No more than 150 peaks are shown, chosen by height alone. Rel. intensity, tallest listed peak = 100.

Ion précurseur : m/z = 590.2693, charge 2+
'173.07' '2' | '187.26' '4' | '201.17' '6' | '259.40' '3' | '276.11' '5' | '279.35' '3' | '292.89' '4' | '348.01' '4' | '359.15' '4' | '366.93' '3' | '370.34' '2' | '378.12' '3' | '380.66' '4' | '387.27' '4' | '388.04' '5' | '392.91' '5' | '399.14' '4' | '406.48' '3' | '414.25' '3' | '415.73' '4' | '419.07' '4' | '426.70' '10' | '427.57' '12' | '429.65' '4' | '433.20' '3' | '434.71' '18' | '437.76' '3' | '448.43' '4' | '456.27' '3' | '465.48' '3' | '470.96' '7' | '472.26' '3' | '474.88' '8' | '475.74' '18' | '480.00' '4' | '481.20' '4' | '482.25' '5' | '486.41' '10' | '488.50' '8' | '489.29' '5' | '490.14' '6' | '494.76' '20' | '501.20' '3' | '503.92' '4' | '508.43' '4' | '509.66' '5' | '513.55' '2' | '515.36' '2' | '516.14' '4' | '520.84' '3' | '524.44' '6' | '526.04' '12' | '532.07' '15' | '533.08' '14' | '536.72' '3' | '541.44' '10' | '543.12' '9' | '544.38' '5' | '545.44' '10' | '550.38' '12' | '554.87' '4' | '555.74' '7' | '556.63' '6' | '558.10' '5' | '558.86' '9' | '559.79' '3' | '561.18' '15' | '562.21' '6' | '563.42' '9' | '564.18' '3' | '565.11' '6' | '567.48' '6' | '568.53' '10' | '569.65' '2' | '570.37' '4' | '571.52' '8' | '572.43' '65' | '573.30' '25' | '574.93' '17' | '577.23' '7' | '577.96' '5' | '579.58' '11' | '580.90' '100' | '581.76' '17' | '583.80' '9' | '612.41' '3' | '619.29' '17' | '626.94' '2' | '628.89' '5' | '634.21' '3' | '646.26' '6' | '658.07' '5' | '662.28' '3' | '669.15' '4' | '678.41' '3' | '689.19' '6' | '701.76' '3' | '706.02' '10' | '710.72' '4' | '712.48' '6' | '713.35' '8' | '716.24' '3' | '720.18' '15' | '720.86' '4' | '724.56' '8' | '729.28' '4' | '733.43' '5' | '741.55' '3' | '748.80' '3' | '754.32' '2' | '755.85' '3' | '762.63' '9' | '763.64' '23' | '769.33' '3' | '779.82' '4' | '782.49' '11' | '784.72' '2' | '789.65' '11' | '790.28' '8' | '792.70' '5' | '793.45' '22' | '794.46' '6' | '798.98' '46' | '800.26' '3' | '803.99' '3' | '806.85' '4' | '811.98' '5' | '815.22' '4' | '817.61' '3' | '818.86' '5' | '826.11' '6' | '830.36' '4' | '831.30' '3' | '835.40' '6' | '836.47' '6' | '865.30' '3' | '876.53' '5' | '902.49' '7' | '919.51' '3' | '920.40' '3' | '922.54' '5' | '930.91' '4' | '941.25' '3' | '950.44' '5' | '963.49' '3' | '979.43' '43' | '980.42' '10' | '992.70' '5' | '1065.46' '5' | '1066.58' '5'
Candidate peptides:
  TVGESSSPMER, probability 99%
Modified residues: none; Bonds covered: 4 of 10; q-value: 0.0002; Source protein: Amidase domain-containing protein (KP509_03G010700, A0A8T2UX44); Residues: 91-101; Protein's organism: Ceratopteris richardii; Order taken from the database: T1-V2, G3-E4, P8-R11
Peak identities: 580.90 precursor-H2O++, 979.43 y9, 793.45 y7, 619.29 y5, 532.07 y4, 561.18 b6, 980.42 y9 isotope, 543.12 b6-H2O, 562.21 b6 isotope, 201.17 b2, 794.46 y7 isotope, 173.07 a2

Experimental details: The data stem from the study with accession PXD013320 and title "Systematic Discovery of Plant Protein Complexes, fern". Sample from Ceratopteris richardii. Protease: trypsin. The mass spectrometer was Orbitrap Fusion. Expect fragment mass errors of up to 0.5 m/z.